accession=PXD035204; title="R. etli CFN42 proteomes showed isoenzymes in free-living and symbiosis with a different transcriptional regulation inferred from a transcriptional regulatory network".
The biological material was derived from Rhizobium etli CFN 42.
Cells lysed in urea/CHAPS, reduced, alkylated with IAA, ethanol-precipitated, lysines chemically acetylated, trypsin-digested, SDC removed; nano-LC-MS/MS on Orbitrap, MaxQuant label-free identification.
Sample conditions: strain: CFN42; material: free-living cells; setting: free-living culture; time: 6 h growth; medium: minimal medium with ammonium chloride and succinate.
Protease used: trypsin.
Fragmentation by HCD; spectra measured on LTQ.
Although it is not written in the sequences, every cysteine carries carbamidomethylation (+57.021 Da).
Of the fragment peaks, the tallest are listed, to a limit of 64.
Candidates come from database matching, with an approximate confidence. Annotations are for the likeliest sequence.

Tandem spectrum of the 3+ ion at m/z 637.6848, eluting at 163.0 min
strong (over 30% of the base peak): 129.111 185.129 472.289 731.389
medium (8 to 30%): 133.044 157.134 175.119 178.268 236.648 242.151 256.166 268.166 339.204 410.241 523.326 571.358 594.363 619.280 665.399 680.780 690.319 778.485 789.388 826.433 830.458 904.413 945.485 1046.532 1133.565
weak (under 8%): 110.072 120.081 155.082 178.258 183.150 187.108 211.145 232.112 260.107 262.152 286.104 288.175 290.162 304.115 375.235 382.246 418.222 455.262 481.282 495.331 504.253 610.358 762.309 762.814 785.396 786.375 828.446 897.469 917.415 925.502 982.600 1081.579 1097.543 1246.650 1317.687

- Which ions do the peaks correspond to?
  472.289 (y4+), 731.389 (y6+), 185.129 (b2+), 157.134 (a2+), 571.358 (y5+), 523.326 (b6+), 1133.565 (y10+), 830.458 (y7+), 410.241 (b5+), 945.485 (y8+), 236.648 (y4++), 256.166 (b3+), 594.363 (b7+), 665.399 (b8+), 175.119 (y1+), 339.204 (int LAPG), 1046.532 (y9+), 242.151 (int GLA), 268.166 (int PGL), 133.044 (Imm-C(cam)), 778.485 (b9+), 828.446 (y16++), 232.112 (int VC-CO), 260.107 (int VC), 495.331 (a6+), 1246.650 (y11+), 455.262 (y4-NH3+), 262.152 (y2+), 1317.687 (y12+), 382.246 (a5+), 211.145 (int PI), 375.235 (y3+), 155.082 (int PG), 304.115 (int STD), 183.150 (int PI-CO), 286.104 (int STD-H2O)

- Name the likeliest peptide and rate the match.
  ALAPGLAALSTDVCVPISR
Est. probability: 99%
Next best: n/a